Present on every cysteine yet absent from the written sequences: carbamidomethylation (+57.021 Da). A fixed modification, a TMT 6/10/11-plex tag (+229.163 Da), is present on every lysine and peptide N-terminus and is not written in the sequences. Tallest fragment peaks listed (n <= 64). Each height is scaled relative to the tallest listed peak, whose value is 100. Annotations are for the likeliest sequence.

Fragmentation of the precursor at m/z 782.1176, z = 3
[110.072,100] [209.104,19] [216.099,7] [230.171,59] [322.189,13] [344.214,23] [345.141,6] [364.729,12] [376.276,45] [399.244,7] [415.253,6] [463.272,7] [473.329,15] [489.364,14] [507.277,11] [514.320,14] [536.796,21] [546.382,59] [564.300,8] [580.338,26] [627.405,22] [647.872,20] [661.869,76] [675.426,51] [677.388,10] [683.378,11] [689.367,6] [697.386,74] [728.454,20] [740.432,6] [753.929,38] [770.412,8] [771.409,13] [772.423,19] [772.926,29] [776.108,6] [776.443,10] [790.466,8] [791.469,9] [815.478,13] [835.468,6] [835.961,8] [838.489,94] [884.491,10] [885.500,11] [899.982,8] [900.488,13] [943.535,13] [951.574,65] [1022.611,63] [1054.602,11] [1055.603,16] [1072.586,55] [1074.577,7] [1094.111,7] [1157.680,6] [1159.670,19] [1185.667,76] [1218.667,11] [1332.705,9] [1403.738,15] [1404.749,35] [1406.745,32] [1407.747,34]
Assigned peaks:
y1 +K	376.28
y2 +L	489.36
y3 +G	546.38
y4 +E	675.43
y5 +Y	838.49
y6 +L	951.57
y7 +A	1022.61
y8 +H	1159.67
y8(2+)	580.34
b2 +GQ	415.25
b3 +V	514.32
b4 +L	627.41
b5 +T	728.45
b6 +S	815.48
b7 +Q	943.54
b8 +E	1072.59
b9 +L	1185.67
b10(2+) +H	661.87
b11(2+) +A	697.39
b12(2+) +L	753.93
b13(2+) +Y	835.47
b14(2+) +E	899.98
a9	1157.68
precursor-H2O(3+)	776.11
precursor-NH3(3+)	776.44
int. HA	209.10
int. SQ	216.10
int. LHA	322.19
int. SQE	345.14
immonium H	110.07
whole tag	230.17
b14(2+) 13C	900.49
Possible identities:
1. GQVLTSQELHALYEGLK 99%
Mods: only the fixed ones | Molecular formula: C100[13C]8H176N24[15N]2O31 | Precursor error: +4.5 ppm | Neutral mass: 2343.331 Da | Residues the ladder does not order: G1-Q2

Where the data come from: The sample analysed here came from Rattus norvegicus. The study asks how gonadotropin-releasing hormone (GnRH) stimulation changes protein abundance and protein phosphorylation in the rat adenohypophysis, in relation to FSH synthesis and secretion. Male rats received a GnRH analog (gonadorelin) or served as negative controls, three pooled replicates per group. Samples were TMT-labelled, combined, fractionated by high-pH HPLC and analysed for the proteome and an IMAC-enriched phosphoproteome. The sample: material: adenohypophysis; multiplexed conditions: negative control and GnRH (gonadorelin) treated. Peptides were generated by digestion with trypsin. Acquisition details: instrument Q Exactive HF, fragmentation HCD.